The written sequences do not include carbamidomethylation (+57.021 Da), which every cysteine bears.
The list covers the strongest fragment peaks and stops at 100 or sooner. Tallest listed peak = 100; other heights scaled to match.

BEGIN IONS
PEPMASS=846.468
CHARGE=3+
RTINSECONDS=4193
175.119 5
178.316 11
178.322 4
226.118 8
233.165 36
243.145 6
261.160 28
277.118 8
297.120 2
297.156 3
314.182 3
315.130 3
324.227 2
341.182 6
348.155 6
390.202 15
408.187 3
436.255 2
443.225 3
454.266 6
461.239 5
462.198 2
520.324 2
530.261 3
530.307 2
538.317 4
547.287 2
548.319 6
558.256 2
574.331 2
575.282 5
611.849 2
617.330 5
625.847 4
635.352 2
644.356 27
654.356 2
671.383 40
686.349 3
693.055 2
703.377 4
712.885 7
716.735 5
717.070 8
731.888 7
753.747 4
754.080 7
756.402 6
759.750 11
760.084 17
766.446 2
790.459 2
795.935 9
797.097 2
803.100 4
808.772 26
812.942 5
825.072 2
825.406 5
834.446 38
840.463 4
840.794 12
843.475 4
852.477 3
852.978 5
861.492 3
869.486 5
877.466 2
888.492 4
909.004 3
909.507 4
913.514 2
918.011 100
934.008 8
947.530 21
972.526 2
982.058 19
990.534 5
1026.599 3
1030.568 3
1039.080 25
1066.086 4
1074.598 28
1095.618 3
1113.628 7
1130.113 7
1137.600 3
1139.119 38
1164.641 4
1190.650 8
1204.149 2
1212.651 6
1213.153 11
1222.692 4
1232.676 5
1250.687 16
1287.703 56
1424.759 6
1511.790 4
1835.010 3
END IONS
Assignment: IFEANKPLLSHPDKIYPGQTLR
Confidence: near certain, 99%
Monoisotopic mass: 2536.3802 Da
Explained intensity: 89%
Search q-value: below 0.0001
Precursor neutral mass: 2536.382 Da
Peaks accounted for:
918.011: y16^2
1287.703: y11
671.383: y6
834.446: y7
1139.119: y20^2
233.165: a2
1074.598: y19^2
261.160: b2
644.356: y11^2
808.772: y21^3
1039.080: y18^2
947.530: y8
982.058: y17^2
760.084: y20^3 M+1
1250.687: b11
390.202: b3
840.794: precursor-NH3^3
759.750: y20^3
1213.153: y21^2 M+1
795.935: b14^2
717.070: y19^3 M+1
934.008: b16^2
1190.650: y10
277.118: int. FE
731.888: b13^2
1130.113: y20-H2O^2
712.885: y12^2
1113.628: b10
548.319: b10-H2O^2
756.402: y13^2
341.182: int. PDK
243.145: int. NK
348.155: int. FEA
454.266: int. PDKI
1212.651: y21^2
1424.759: y12
575.282: b5
869.486: y15^2
617.330: b11-NH3^2
461.239: b4
852.978: b15^2 M+1
812.942: y14^2
716.735: y19^3
1232.676: b11-H2O
175.119: y1
1511.790: y13
703.377: b6
909.507: y16-NH3^2
840.463: precursor-H2O^3
843.475: b15-H2O^2
625.847: b11^2
538.317: y9^2
1222.692: a11
852.477: b15^2
315.130: int. EAN
1030.568: y18-NH3^2
1026.599: b9
909.004: y16-H2O^2
1835.010: y16
686.349: b6-NH3
314.182: int. ANK
1095.618: b10-H2O
443.225: b4-H2O
297.120: int. EAN-H2O
558.256: b5-NH3
574.331: y5
324.227: int. PLL
654.356: y6-NH3
913.514: b8
547.287: a5
1204.149: y21-NH3^2
462.198: int. FEAN
635.352: y11-H2O^2

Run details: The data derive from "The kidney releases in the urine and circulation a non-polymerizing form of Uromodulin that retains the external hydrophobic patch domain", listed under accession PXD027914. Conditions of this sample: organism: Homo sapiens; method: Orbitrap Fusion Lumos, trypsin digest, EThcD. The proteins were cleaved with trypsin. The technique used to fragment the peptides was HCD.